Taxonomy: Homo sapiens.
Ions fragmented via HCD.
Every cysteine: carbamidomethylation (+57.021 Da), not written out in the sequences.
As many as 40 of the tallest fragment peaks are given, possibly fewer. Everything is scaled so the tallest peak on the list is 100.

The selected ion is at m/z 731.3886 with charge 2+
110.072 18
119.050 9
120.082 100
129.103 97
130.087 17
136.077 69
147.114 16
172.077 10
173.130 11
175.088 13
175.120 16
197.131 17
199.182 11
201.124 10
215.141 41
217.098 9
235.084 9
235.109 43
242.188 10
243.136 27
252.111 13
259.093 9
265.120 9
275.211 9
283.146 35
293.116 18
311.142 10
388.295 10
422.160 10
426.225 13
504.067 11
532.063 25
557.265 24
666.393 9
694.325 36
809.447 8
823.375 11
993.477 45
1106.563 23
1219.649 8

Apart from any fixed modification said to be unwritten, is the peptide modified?
No, nothing to report.

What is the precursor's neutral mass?
Evaluating 2 × (m/z − 1.00728) gives 1460.763 Da.

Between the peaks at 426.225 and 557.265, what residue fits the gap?
Gap 131.040: methionine (M), residue mass 131.040.

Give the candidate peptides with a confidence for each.
EIILGLEHMHNR
Reliability: 99%
Also possible: none close

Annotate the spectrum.
175.120 y1 | 426.225 y3 | 557.265 y4 | 694.325 y5 | 823.375 y6 | 993.477 y8 | 1106.563 y9 | 1219.649 y10 | 243.136 b2 | 215.141 a2 | 110.072 H immonium

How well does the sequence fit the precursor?
The error is +4.7 ppm relative to the theoretical m/z of 731.3852.

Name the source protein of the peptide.
Beta-adrenergic receptor kinase 1 (GRK2, P25098), residues 300 to 311 (shared; other genes: 1).

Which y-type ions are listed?
y1, y3, y4, y5, y6, y8, y9 and y10.